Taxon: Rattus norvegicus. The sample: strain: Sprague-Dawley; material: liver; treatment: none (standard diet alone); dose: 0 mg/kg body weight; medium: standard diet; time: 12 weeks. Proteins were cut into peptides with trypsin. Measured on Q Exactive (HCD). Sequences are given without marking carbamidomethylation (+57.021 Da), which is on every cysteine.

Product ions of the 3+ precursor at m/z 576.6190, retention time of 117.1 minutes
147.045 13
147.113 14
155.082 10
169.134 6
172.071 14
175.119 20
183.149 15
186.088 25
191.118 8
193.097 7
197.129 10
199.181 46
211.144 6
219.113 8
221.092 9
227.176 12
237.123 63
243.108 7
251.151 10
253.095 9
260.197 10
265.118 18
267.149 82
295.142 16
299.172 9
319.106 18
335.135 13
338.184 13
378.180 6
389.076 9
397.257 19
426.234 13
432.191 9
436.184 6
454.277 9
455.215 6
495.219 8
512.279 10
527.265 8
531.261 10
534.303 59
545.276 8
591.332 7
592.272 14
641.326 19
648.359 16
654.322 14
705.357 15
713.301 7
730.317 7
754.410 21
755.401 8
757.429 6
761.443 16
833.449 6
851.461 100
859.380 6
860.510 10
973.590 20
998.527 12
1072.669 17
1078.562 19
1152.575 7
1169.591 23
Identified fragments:
m/z 147.113: y1 +K
m/z 260.197: y2 +L
m/z 397.257: y3 +H
m/z 512.279: y4 +D
m/z 641.326: y5 +E
m/z 754.410: y6 +L
m/z 851.461: y7 +P
m/z 426.234: y7²⁺
m/z 998.527: y8 +F
m/z 1169.591: y10 +GN
m/z 295.142: b2 +FF
m/z 730.317: b6
m/z 833.449: y7-H2O
m/z 1152.575: y10-NH3
m/z 378.180: b3-H2O
m/z 713.301: b6-NH3
m/z 859.380: b7-H2O
m/z 267.149: a2
m/z 335.135: internal YGN
m/z 436.184: internal TYGN
m/z 455.215: internal PLED
m/z 495.219: internal LEDH
m/z 592.272: internal PLEDH
m/z 705.357: internal PLEDHL
Best match: FFTYGNFPLEDHLK 0.99
Mods: none; Chemical formula: C84H114N18O22; Monoisotopic mass: 1726.8355 Da; Intensity explained: 42%; Bond coverage: 10 of 13; Protein's organism: Rattus norvegicus; Precursor neutral mass: 1726.835 Da
Further peaks fit a co-eluting peptide: LLGNM(ox)IVIVLGHHLGK/3 at m/z 577.34, with b2 227.176, y4 454.277, b5 545.276, y5 591.332, y6 648.359, b7 757.429, y7 761.443, y8 860.510, y9 973.590, y10 1072.669